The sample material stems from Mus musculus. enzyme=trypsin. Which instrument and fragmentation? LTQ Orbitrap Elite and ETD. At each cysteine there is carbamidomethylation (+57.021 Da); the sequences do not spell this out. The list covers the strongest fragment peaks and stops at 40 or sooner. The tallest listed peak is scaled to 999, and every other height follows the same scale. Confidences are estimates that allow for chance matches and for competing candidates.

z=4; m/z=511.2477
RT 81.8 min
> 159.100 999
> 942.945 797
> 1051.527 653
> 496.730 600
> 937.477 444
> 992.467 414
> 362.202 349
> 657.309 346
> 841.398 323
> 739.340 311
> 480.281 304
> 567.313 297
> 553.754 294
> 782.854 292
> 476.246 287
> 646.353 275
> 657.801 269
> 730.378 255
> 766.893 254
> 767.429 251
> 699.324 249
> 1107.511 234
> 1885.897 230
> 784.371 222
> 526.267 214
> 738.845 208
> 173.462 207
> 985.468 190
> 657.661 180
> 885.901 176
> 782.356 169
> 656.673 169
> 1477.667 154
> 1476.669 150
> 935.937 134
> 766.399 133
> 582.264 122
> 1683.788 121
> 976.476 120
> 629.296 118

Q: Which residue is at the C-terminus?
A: R, arginine.

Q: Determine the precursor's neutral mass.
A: Taking the proton mass 1.00728 off the m/z and then multiplying by 4 gives 2040.962 Da.

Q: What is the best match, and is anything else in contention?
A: GVTSNAVHPGNMMYSAIHR
Chance of being right: 99%
Also possible: none close

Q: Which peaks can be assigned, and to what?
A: z1 = 159.10, c18^2 = 942.95, c11 = 1051.53, z8^2 = 496.73, c10 = 937.48, c4 = 362.20, c13^2 = 657.31, z15^2 = 841.40, c14^2 13C = 739.34, z4 = 480.28, z5 = 567.31, z9^2 = 553.75, c15^2 13C = 782.85, c5 = 476.25, c7 = 646.35, z6 = 730.38, z12^2 = 699.32, z9+H = 1107.51, z14^2 = 784.37, c11^2 = 526.27, c14^2 = 738.85, c15^2 = 782.36, c14 13C = 1477.67, c14 = 1476.67, z10^2 = 582.26

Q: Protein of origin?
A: WW domain-containing oxidoreductase (Wwox, Q91WL8), residues 315 to 333.